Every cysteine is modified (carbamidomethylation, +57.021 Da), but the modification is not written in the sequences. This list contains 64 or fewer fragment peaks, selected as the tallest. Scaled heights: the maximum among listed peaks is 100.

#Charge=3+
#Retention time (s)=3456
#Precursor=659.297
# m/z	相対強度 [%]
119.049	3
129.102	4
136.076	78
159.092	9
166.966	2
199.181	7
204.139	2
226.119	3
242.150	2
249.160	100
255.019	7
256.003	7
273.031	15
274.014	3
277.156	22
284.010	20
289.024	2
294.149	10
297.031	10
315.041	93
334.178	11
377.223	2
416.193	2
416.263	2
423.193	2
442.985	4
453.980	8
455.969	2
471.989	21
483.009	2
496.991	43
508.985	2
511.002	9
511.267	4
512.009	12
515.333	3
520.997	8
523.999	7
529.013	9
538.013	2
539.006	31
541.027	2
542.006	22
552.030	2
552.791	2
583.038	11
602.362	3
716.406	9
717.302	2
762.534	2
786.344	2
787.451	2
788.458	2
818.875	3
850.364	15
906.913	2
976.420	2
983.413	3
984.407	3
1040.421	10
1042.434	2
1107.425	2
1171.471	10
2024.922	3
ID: YLGAWTLMGHEYMEM[+15.9949]K (prob. 0.99)
Molecular formula: C89H130N20O25S3; Intensity explained: 40%; Bonds covered: 9 of 15; Neutral mass: 1974.869 Da; Order not shown by the fragments: W5-L7, G9-E11, Y12-M13, M15-K16
Fragment ions: 249.160 a2, 136.076 immonium Y, 277.156 b2, 850.364 y14 2+, 334.178 b3, 1171.471 y9, 1040.421 y8, 294.149 y2, 159.092 immonium W, 129.102 y1-H2O, 976.420 y8-CH4SO, 786.344 y12 2+, 717.302 y5, 906.913 y15 2+, 423.193 y3, 242.150 LGA internal, 416.193 GAWT internal

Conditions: Organism of origin: Homo sapiens. Digestion protease: trypsin. Fragmentation method: HCD.